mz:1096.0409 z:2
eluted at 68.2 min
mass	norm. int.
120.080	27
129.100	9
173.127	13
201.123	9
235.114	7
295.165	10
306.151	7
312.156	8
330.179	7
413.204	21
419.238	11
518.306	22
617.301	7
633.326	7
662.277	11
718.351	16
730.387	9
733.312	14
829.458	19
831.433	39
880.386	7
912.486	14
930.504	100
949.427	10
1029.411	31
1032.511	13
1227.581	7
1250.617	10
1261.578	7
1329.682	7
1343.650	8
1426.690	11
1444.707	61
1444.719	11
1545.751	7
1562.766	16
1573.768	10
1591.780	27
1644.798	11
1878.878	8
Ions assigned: 120.080 [imm. F], 173.127 [internal SL-CO], 201.123 [internal SL], 295.165 [y2], 312.156 [internal PVD], 413.204 [b4], 419.238 [internal PHAI], 518.306 [internal PHAIV], 617.301 [internal PVDPHA], 662.277 [internal PSNTDF], 718.351 [b7], 831.433 [b8], 912.486 [b9-H2O], 930.504 [b9], 1261.578 [y11], 1329.682 [b13], 1426.690 [b14-H2O], 1444.707 [b14], 1573.768 [b15-H2O], 1591.780 [b15], 1644.798 [b16-H2O]
Assignment: TPVDPHAIVPSNTDFAFSLY (probable, 90%)
Mods: none
Molecular formula: C102H147N23O31
Mass error: +1.8 ppm
Share of listed intensity explained: 68%
Bonds covered: 8 of 19
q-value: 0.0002

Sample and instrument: The digest was prepared with trypsin.